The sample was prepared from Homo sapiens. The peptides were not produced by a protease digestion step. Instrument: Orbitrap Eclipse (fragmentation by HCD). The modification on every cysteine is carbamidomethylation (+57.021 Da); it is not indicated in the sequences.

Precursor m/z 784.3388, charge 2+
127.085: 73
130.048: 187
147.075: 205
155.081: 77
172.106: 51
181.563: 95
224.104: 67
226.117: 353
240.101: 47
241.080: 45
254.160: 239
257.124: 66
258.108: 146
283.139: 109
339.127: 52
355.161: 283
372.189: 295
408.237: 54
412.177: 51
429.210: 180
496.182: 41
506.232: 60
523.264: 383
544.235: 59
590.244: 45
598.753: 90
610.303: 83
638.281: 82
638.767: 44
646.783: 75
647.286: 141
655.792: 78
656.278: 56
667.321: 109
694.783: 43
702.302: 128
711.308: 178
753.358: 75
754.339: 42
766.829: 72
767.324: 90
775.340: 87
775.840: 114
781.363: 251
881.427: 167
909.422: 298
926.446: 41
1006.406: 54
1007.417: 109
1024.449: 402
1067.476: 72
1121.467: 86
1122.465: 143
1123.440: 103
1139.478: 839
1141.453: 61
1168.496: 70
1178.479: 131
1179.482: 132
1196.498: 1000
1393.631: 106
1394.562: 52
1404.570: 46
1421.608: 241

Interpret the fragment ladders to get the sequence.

The precursor's neutral mass is 1566.663 Da, given m/z 784.3388 and charge 2+.

y series from the C-terminal end, starting value H2O + H+ (19.018):
y1 147.075: +128.057 = Q
y3 372.189: +225.114 = a gap consistent with P + Q
y4 429.210: +57.021 = G
y5 544.235: +115.025 = D
From the final y ion to the full peptide (MH+): 1023.44 = a stretch of undetermined residues

b ladder as read from the N-terminus, with a proton (1.007) as the base:
b2 254.160: +253.153 = a gap consistent with P + R
b4 408.237: +154.077 = a gap consistent with G + P
b5 523.264: +115.027 = D
b6 610.303: +87.039 = S
b7 667.321: +57.018 = G
b8 781.363: +114.042 = N
b9 909.422: +128.059 = Q
b10 1024.449: +115.027 = D
b11 1139.478: +115.029 = D
b12 1196.498: +57.020 = G
b14 1421.608: +225.110 = a gap consistent with P + Q
Going from the last b ion to the whole peptide (MH+ minus water): 128.05 = Q

Putting the steps together: [253.153][154.077]DSGNQDDG[225.110]Q. This is not a full sequence.

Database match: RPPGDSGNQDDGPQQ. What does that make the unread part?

Gap 253.153 -> RP (253.154)
Gap 154.077 -> PG (154.074)
Gap 225.110 -> PQ (225.111)
Whole peptide: calculated 1566.666 Da, measured 1566.663.

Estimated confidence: 99%
Ion assignments:
- 147.075: y(1) +Q
- 372.189: y(3) +PQ
- 429.210: y(4) +G
- 544.235: y(5) +D
- 254.160: b(2) +RP
- 408.237: b(4) +PG
- 523.264: b(5) +D
- 610.303: b(6) +S
- 667.321: b(7) +G
- 781.363: b(8) +N
- 909.422: b(9) +Q
- 1024.449: b(10) +D
- 1139.478: b(11) +D
- 1196.498: b(12) +G
- 598.753: b(12)++
- 647.286: b(13)++ +P
- 1421.608: b(14) +Q
- 711.308: b(14)++
- 130.048: y(1)-NH3
- 257.124: y(2)-H2O
- 258.108: y(2)-NH3
- 355.161: y(3)-NH3
- 1394.562: y(14)-NH3
- 506.232: b(5)-NH3
- 1007.417: b(10)-NH3
- 1121.467: b(11)-H2O
- 1178.479: b(12)-H2O
- 1179.482: b(12)-NH3
- 590.244: b(12)-NH3++
- 638.281: b(13)-H2O++
- 638.767: b(13)-NH3++
- 1404.570: b(14)-NH3
- 702.302: b(14)-H2O++
- 881.427: a(9)
- 1168.496: a(12)
- 775.340: parent-H2O++
- 155.081: internal-PG
- 226.117: internal-PQ
- 283.139: internal-GPQ
- 775.840: parent-H2O++ isotope